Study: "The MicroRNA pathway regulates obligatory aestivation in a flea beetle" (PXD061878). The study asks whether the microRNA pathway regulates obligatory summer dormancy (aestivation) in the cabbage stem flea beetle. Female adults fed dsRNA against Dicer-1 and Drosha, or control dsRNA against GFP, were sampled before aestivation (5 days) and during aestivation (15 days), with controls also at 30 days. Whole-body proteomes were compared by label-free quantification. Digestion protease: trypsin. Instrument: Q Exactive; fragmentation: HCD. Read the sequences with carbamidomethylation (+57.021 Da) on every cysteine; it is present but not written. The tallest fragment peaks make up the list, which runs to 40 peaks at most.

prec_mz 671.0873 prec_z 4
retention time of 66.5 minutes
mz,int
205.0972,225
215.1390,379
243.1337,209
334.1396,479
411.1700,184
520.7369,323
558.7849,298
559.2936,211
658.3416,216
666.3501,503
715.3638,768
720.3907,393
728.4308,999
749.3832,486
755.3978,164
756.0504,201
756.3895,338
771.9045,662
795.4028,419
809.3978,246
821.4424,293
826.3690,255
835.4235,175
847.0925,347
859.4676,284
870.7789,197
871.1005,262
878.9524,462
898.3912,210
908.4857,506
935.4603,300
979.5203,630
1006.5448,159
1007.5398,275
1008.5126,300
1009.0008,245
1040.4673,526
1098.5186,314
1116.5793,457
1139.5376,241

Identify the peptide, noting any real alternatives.
  AALCHLCVDVLNAQHAIESYIQR [99%]

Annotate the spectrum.
  215.1390 int. IE-CO
  243.1337 int. IE
  520.7369 b9++
  658.3416 y11++
  715.3638 y12++
  756.0504 y19+++
  756.3895 y19+++ isotope
  771.9045 y13++
  795.4028 y6+
  809.3978 y20+++
  821.4424 y14++
  826.3690 b7+
  847.0925 y21+++
  870.7789 y22+++
  878.9524 y15++
  908.4857 y7+
  935.4603 b17-NH3++
  979.5203 y8+
  1040.4673 b9+
  1116.5793 y9+
  1139.5376 b10+